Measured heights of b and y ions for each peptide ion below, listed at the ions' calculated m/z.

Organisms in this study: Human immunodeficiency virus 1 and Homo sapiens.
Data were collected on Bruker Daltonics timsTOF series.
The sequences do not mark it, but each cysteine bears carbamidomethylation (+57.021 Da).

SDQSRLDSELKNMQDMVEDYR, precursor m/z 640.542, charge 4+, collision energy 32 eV
338.182 333 y2
453.209 658 y3
509.725 580 b9++
566.267 248 b10++
574.258 273 b5
582.252 999 y4
630.315 709 b11++
681.320 384 y5
687.336 580 b12++
687.342 393 b6
714.816 709 y11++
752.857 615 b13++
771.358 282 y12++
802.369 265 b7
812.361 299 y6
874.399 606 b15++
927.388 316 y7
939.920 307 b16++
1018.444 248 b9
1055.446 265 y8
1131.528 333 b10

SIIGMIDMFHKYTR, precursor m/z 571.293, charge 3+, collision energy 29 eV
352.696 999 y5++
439.230 229 y3
491.750 559 y7++
549.263 358 y8++
567.325 440 y4
605.805 284 y9++
671.326 367 y10++
699.836 495 y11++
704.384 321 y5
756.379 385 y12++
851.452 385 y6
982.493 422 y7
1097.520 330 y8

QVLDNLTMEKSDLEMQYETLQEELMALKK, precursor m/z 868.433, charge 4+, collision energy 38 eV
228.134 383 b2
275.208 453 y2
388.292 534 y3
416.752 720 y7++
459.329 430 y4
545.302 651 y9++
570.288 430 b5
590.369 720 y5
601.844 779 y10++
630.319 488 b11++
652.368 964 y11++
683.372 697 b6
703.453 593 y6
716.889 639 y12++
798.421 453 y13++
808.895 488 b14++
832.496 430 y7
862.450 488 y14++
874.416 511 b15++
927.971 500 y15++
938.445 685 b16++
961.539 651 y8
992.492 581 y16++
1019.977 372 b17++
1044.503 465 b9
1049.034 627 y17++
1084.498 430 b18++
1089.597 627 y9
1106.547 349 y18++
1150.063 558 y19++
1202.681 430 y10
1303.729 848 y11
1394.676 999 y23++
1432.772 488 y12

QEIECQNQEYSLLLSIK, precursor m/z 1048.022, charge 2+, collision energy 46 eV
258.108 512 b2
260.197 422 y2
347.229 845 y3
371.193 300 b3
460.313 333 y4
500.235 918 b4
573.397 463 y5
660.266 317 b5
686.481 479 y6
773.513 999 y7
788.324 268 b6
902.367 219 b7
936.576 300 y8
1030.426 357 b8
1065.619 235 y9
1159.468 309 b9
1193.678 235 y10
1307.721 317 y11
1435.779 366 y12